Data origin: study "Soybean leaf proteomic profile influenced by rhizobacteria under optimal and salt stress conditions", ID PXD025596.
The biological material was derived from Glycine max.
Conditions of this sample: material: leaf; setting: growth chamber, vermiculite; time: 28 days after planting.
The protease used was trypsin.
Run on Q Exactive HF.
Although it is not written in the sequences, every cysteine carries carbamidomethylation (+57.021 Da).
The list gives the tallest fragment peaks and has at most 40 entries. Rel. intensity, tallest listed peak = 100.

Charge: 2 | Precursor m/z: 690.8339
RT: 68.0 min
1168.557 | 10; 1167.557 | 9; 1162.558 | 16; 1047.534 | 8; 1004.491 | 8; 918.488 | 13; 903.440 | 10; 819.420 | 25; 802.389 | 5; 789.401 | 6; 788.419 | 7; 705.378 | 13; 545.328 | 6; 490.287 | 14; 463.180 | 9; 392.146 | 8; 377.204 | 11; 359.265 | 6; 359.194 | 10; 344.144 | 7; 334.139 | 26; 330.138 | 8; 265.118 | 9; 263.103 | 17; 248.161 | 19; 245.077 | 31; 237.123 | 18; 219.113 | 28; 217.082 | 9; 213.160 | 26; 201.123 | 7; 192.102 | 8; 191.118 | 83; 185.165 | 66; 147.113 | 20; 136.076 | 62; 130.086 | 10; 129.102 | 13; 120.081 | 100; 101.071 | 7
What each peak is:
  147.113 y1
  248.161 y2
  377.204 y3
  490.287 y4
  705.378 y6
  819.420 y7
  918.488 y8
  1047.534 y9
  1162.558 y10
  219.113 b2
  334.139 b3
  463.180 b4
  129.102 y1-18
  130.086 y1-17
  359.194 y3-18
  802.389 y7-17
  191.118 a2
  217.082 int DE-28
  245.077 int DE
  263.103 int FD
  330.138 int NSQ
  344.144 int DEV
  392.146 int FDE
  101.071 imm. Q
  120.081 imm. F
Match: AFDEVNSQLETK
ID confidence: 99%
Other contenders: none
Monoisotopic mass: 1379.6569 Da; Precursor mass error: -2.6 ppm; Explained intensity: 66%; Bonds covered: 9 of 11; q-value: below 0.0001; Order taken from the database: A1-F2, S7-Q8